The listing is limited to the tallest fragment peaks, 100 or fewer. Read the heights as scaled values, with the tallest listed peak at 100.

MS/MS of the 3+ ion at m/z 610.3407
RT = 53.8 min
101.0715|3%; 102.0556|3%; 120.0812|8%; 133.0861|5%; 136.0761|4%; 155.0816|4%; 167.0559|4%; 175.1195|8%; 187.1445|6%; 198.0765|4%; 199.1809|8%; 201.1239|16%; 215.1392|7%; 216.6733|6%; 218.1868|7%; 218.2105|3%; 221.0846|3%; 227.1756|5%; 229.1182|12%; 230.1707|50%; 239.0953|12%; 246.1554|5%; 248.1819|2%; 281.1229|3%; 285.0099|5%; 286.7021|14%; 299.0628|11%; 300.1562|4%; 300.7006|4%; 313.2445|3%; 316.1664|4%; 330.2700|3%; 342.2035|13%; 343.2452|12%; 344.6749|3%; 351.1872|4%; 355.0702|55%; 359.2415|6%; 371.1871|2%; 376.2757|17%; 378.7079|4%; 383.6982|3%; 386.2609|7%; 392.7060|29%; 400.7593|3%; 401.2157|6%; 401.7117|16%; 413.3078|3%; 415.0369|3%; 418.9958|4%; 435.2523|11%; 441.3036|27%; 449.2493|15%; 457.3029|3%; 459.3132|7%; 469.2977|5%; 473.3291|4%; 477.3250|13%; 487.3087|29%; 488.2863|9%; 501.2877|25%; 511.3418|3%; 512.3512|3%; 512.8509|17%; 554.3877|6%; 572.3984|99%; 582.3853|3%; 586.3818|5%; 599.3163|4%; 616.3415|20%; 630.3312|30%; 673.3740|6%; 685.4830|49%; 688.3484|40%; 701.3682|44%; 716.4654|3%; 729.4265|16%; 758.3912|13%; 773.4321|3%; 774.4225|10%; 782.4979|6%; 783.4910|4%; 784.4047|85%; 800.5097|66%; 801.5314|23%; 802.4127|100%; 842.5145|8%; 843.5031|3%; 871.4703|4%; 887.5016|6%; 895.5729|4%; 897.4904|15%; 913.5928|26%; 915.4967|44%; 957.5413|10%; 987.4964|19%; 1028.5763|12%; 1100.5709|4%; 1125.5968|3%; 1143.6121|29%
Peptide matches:
1. [+229.1629]-TGGGEGLADLLQELAR, 0.90
Monoisotopic mass: 1827.9893 Da
Precursor error: +6.0 ppm
Intensity explained: 15%
Bonds covered: 10 of 15
Measured neutral mass: 1828.000 Da
Residues the ladder does not order: T1-G6
Marked peaks:
175.1195: y1
246.1554: y2
359.2415: y3
488.2863: y4
616.3415: y5
729.4265: y6
842.5145: y7
957.5413: y8
1028.5763: y9
688.3484: b6
987.4964: b9
1100.5709: b10
599.3163: y5-17
101.0715: immonium Q
102.0556: immonium E
230.1707: intact tag

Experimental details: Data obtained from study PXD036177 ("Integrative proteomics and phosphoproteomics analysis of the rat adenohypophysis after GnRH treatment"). Sample organism: Rattus norvegicus. The sample: material: adenohypophysis; multiplexed conditions: negative control and GnRH (gonadorelin) treated. Digestion was done with trypsin. The spectra come from Q Exactive HF, and fragmentation was by HCD.